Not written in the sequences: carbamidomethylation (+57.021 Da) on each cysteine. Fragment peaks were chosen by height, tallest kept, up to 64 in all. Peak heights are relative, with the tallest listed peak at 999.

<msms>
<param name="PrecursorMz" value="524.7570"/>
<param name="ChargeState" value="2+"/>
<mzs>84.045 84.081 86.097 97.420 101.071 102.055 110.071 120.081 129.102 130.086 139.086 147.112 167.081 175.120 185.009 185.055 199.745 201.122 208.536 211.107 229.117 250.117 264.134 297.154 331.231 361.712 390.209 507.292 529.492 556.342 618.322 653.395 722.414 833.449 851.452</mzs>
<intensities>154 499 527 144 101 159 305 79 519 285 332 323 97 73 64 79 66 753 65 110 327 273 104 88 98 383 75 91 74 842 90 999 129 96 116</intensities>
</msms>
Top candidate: VQ(deam)S(ph)PPQALK
Certainty: secure, 99%
Alternative assignments: none
PTMs: deamidation on Q2 and phosphorylation on S3
Calculated mass: 1047.5002 Da
Explained intensity: 74%
Protein's organism: Xenopus tropicalis
Observed mass: 1047.499 Da
Order not fixed by the main ion series: V1-Q2, P5-Q6, A7-L8
Identified fragments: 653.395 = y6, 556.342 = y5, 201.122 = a2, 86.097 = immonium L/I, 129.102 = y1-18, 84.081 = immonium K-17, 361.712 = y7-98^2+, 229.117 = b2, 147.112 = y1, 130.086 = y1-17, 84.045 = immonium Q-17, 722.414 = y7-98, 851.452 = y8-98, 211.107 = b2-18, 101.071 = immonium Q, 331.231 = y3, 507.292 = PPQAL internal, 297.154 = PQA internal

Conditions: The sample was prepared from Xenopus tropicalis. Sample details: material: whole embryo lysate, soluble fraction; genotype: mink1 crispant; treatment: Cas9 with mink1 sgRNA injection; time: stage 11.5. For these measurements the instrument was LTQ Orbitrap Elite.